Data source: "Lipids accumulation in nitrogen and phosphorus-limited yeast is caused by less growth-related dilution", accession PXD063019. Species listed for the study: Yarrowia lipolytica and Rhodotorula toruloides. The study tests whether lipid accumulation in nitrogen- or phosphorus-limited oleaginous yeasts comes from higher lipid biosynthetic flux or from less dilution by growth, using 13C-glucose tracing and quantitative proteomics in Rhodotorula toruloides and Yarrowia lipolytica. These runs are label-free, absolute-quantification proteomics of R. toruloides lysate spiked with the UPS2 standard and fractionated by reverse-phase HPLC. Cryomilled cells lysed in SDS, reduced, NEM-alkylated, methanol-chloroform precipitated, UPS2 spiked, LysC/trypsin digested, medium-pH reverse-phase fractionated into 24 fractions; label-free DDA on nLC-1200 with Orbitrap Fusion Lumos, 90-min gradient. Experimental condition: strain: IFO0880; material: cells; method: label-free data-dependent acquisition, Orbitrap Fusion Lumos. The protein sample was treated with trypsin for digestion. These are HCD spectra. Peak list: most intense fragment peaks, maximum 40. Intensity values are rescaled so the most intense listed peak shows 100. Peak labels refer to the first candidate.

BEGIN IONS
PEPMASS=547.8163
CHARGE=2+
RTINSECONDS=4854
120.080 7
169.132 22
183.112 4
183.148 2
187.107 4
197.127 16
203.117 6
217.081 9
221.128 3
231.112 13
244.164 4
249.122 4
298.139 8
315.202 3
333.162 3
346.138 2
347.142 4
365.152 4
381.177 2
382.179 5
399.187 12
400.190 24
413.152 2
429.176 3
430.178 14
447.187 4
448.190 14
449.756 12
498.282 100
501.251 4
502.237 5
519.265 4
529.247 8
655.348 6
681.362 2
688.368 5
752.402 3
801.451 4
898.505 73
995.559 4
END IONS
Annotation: 244.164: y2; 315.202: y3; 688.368: y6; 801.451: y7; 898.505: y8; 449.756: y8++; 995.559: y9; 498.282: y9++; 197.127: b2; 169.132: a2; 298.139: int. EAP; 655.348: int. PLMLEA; 681.362: int. PPLMLE
Candidate sequences:
1. VPPLMLEAPK (very strong, 99%)
Modified residues: none | Elemental formula: C51H87N11O13S | Precursor error: -2.3 ppm | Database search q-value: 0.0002 | Termini: one end was not made by the enzyme | Order not fixed by the main ion series: M5-E7, P9-K10